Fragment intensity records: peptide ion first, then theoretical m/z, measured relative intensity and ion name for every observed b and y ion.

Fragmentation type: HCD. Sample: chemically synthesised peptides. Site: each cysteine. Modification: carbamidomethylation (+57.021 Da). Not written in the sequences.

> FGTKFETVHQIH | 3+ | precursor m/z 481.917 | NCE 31
156.077 : 100.0 "y1+" | 205.097 : 14.0 "b2+" | 267.643 : 36.0 "y4++" | 269.161 : 15.0 "y2+" | 306.145 : 2.0 "b3+"
317.177 : 5.0 "y5++" | 367.701 : 5.0 "y6++" | 397.219 : 10.0 "y3+" | 406.203 : 2.0 "b7++" | 432.222 : 4.0 "y7++"
434.240 : 6.0 "b4+" | 505.756 : 19.0 "y8++" | 524.267 : 6.0 "b9++" | 534.278 : 33.0 "y4+" | 569.804 : 13.0 "y9++"
581.308 : 4.0 "b5+" | 588.296 : 13.0 "b10++" | 620.328 : 7.0 "y10++" | 633.347 : 6.0 "y5+" | 644.838 : 3.0 "b11++"
648.838 : 19.0 "y11++" | 710.351 : 5.0 "b6+" | 734.394 : 6.0 "y6+" | 811.398 : 8.0 "b7+" | 863.437 : 5.0 "y7+"
910.467 : 5.0 "b8+" | 1010.505 : 8.0 "y8+"

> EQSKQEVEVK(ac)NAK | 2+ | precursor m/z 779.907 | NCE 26
147.113 : 7.0 "y1+" | 218.150 : 18.0 "y2+" | 258.108 : 24.0 "b2+" | 332.193 : 31.0 "y3+" | 345.140 : 6.0 "b3+"
473.235 : 6.0 "b4+" | 502.298 : 47.0 "y4+" | 607.841 : 29.0 "y10++" | 651.357 : 85.0 "y11++" | 706.854 : 33.0 "b12++"
715.386 : 22.0 "y12++" | 730.409 : 48.0 "y6+" | 829.478 : 50.0 "y7+" | 958.520 : 68.0 "y8+" | 1057.516 : 21.0 "b9+"
1086.579 : 100.0 "y9+" | 1214.674 : 6.0 "y10+" | 1227.622 : 10.0 "b10+" | 1301.706 : 42.0 "y11+"

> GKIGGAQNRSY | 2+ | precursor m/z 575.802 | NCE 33
186.124 : 57.0 "b2+" | 299.208 : 22.0 "b3+" | 356.229 : 5.0 "b4+" | 425.214 : 2.0 "y3+" | 441.749 : 2.0 "b9++"
483.244 : 4.0 "y9++" | 484.288 : 2.0 "b6+" | 485.265 : 2.0 "b10++" | 539.257 : 5.0 "y4+" | 547.291 : 7.0 "y10++"
667.316 : 7.0 "y5+" | 738.353 : 5.0 "y6+" | 795.374 : 18.0 "y7+" | 852.396 : 100.0 "y8+" | 965.480 : 53.0 "y9+"

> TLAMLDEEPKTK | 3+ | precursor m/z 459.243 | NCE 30
147.113 : 27.0 "y1+" | 215.139 : 58.0 "b2+" | 237.158 : 10.0 "y4++" | 286.176 : 20.0 "b3+" | 366.200 : 2.0 "y6++"
376.255 : 8.0 "y3+" | 417.217 : 5.0 "b4+" | 423.714 : 11.0 "y7++" | 473.308 : 73.0 "y4+" | 480.256 : 54.0 "y8++"
545.776 : 43.0 "y9++" | 581.295 : 63.0 "y10++" | 602.351 : 18.0 "y5+" | 637.837 : 7.0 "y11++" | 645.328 : 3.0 "b6+"
731.393 : 35.0 "y6+" | 846.420 : 100.0 "y7+" | 959.504 : 84.0 "y8+" | 1090.545 : 5.0 "y9+"